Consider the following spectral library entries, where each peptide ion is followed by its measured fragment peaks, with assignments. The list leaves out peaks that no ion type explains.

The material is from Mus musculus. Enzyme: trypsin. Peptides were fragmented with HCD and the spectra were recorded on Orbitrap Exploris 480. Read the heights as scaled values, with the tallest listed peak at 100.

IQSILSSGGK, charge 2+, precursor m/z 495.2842
129.102 | 72 "y1-18"
130.087 | 19 "y1-17"
147.113 | 33 "y1"
225.124 | 18 "b2-17"
242.151 | 27 "b2"
261.157 | 43 "y3"
348.190 | 20 "y4"
435.220 | 33 "y5"
548.305 | 38 "y6"
748.420 | 100 "y8"
859.448 | 15 "y9-17"
P(correct): 0.99

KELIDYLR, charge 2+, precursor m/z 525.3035
136.076 | 52 "Imm-Y"
175.119 | 54 "y1"
240.135 | 29 "b2-18"
451.267 | 66 "y3"
548.286 | 24 "y4-18"
566.295 | 24 "y4"
661.361 | 40 "y5-18"
679.382 | 58 "y5"
792.461 | 97 "y6"
921.502 | 100 "y7"
P(correct): 0.99

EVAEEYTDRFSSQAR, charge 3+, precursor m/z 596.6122
175.119 | 25 "y1"
201.124 | 79 "a2"
426.228 | 20 "y7(2+)"
534.269 | 33 "y9(2+)"
615.793 | 55 "y10(2+)"
680.323 | 49 "y11(2+)"
680.821 | 63 "y11(2+)+i"
736.334 | 25 "y12-17(2+)"
744.841 | 52 "y12(2+)"
771.341 | 21 "y13-18(2+)"
780.358 | 100 "y13(2+)"
P(correct): 0.99

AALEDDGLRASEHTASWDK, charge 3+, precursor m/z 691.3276
157.134 | 16 "internal AL-28"
185.129 | 10 "internal AL"
215.139 | 20 "internal LE-28"
243.134 | 15 "internal LE"
256.165 | 7 "b3"
262.139 | 15 "y2"
448.220 | 15 "y3"
535.252 | 28 "y4"
606.293 | 25 "y5"
643.972 | 16 "y17(3+)"
707.339 | 13 "y6"
729.357 | 44 "y13(2+)"
778.370 | 13 "y14-17(2+)"
786.869 | 19 "y14(2+)"
787.375 | 26 "y14(2+)+i"
835.387 | 14 "y15-18(2+)"
835.870 | 19 "y15-17(2+)"
836.367 | 22 "y15-17(2+)+i"
844.388 | 79 "y7"
899.902 | 28 "y16-18(2+)"
908.909 | 79 "y16(2+)"
909.406 | 100 "y16(2+)+i"
956.949 | 15 "y17-17(2+)"
965.449 | 51 "y17(2+)"
P(correct): 0.99

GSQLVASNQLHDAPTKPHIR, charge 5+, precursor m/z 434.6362
159.077 | 13 "internal AS"
175.119 | 30 "y1"
202.083 | 15 "internal SN"
255.108 | 21 "b3-18"
261.661 | 25 "y4(2+)"
273.121 | 40 "b3"
288.204 | 25 "y2"
386.204 | 26 "b4"
424.761 | 15 "y7(2+)"
460.282 | 15 "y8(2+)"
509.608 | 15 "y13(3+)"
522.314 | 100 "y4"
562.300 | 23 "y15(3+)"
586.324 | 35 "y10(2+)"
848.516 | 18 "y7"
P(correct): 0.99